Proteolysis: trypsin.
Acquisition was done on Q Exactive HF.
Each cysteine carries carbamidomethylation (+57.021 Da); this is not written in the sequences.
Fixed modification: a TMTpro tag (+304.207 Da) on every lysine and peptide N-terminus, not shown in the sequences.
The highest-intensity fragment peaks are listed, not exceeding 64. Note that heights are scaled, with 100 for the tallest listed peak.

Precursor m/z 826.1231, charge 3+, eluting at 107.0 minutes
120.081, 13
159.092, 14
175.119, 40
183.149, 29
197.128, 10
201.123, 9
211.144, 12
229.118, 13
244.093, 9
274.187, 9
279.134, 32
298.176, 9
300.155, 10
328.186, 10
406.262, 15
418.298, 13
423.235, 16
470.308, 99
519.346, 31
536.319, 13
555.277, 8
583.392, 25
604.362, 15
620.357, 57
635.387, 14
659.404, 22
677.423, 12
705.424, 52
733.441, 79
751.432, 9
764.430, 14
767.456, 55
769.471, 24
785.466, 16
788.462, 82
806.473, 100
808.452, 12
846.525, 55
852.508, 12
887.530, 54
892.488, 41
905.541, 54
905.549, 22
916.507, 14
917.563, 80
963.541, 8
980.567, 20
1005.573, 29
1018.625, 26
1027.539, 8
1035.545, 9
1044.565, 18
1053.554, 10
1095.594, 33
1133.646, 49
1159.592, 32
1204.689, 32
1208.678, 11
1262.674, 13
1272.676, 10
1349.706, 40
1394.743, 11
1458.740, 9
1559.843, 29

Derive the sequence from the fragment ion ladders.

For precursor m/z 826.1231 and charge 3+: neutral mass 2475.347 Da.

With water plus a proton (19.018) as the starting point, the y ladder from the C-terminus reads:
y1 175.119: +156.101 = R
y2 274.187: +99.068 = V
y4 470.308: +196.121 = a gap, perhaps P + V
y5 583.392: +113.084 = L/I
y6 769.471: +186.079 = W
y7 916.507: +147.036 = M(+15.99)
y8 1044.565: +128.058 = Q
y9 1159.592: +115.027 = D
y10 1272.676: +113.084 = L/I
y? 1458.740: +186.064 = a gap, perhaps W, or A + D, or E + G
Mass difference, last y ion to MH+: 1017.61 = a stretch of undetermined residues

The b ladder begins at 1.007 (a proton) and is read from the N-terminus:
b1 406.262: +405.255 = T with the terminal +304.21
b2 519.346: +113.084 = L/I
b3 705.424: +186.078 = W
b4 806.473: +101.049 = T
b5 905.541: +99.068 = V
b6 1018.625: +113.084 = L/I
b7 1133.646: +115.021 = D
b8 1204.689: +71.043 = A

The steps fix TLWTVLDALDQM(ox)WL[196.121 Da]VR, where a mass stands for residues that they leave open. I and L are not distinguished.

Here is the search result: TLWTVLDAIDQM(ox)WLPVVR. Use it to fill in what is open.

196.121: PV, 196.121 by calculation
Whole peptide: calculated 2475.352 Da, measured 2475.347.

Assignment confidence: 99%
Fragment ions: b4 at 806.47, y4 at 470.31, b4-H2O at 788.46, b5 at 905.54, b5-H2O at 887.53, b3 at 705.42, b7 at 1133.65, y1 at 175.12, y9-CH4SO at 1095.59, b8 at 1204.69, y9 at 1159.59, b2 at 519.35, int LP-CO at 183.15, b6 at 1018.63, y5 at 583.39, y6 at 769.47, y8-CH4SO at 980.57, y8 at 1044.57, b1 at 406.26, y7 at 916.51, imm. W at 159.09, int LD at 229.12, int LP at 211.14, y7-CH4SO at 852.51, y12-CH4SO at 1394.74, y10-CH4SO at 1208.68, int VLD at 328.19, int LDA at 300.16, y10 at 1272.68, int PV at 197.13, int TV at 201.12, int DQ at 244.09, y12 at 1458.74, y2 at 274.19, y8-NH3 at 1027.54